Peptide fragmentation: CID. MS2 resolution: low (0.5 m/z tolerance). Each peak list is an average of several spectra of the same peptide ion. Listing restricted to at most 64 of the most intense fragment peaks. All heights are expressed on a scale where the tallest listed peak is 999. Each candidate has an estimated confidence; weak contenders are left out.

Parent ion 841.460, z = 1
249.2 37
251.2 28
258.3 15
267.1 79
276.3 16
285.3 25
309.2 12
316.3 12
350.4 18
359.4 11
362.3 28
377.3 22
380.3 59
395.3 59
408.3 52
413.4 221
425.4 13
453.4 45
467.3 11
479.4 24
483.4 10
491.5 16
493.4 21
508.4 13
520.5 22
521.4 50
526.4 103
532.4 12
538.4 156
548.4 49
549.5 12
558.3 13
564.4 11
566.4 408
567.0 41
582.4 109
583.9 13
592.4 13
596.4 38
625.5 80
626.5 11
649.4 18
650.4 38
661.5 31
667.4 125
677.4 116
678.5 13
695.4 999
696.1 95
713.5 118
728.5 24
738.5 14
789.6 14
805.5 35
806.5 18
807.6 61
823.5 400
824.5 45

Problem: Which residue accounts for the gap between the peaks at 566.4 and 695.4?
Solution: It works out to 129.0, which fits glutamate (E) (residue mass 129.0).

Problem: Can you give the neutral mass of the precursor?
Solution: A neutral mass of 840.453 Da follows from (m/z − 1.00728) × 1.

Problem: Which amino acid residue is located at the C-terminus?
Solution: That is lysine (K).

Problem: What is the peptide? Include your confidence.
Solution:
- LCVLHEK (99%)

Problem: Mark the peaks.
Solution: 413.4 = y3, 526.4 = y4, 538.4 = a5, 548.4 = b5-H2O, 549.5 = b5-H2O+i, 566.4 = b5, 625.5 = y5, 626.5 = y5+i, 667.4 = a6, 677.4 = b6-H2O, 678.5 = b6-H2O+i, 695.4 = b6, 728.5 = y6, 823.5 = precursor-H2O

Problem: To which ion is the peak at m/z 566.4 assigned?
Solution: m/z 566.4 is labelled b5, which refers to the first 5 residues (LCVLH), charge 1+.

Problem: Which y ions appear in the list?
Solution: y3, y4, y5 and y6.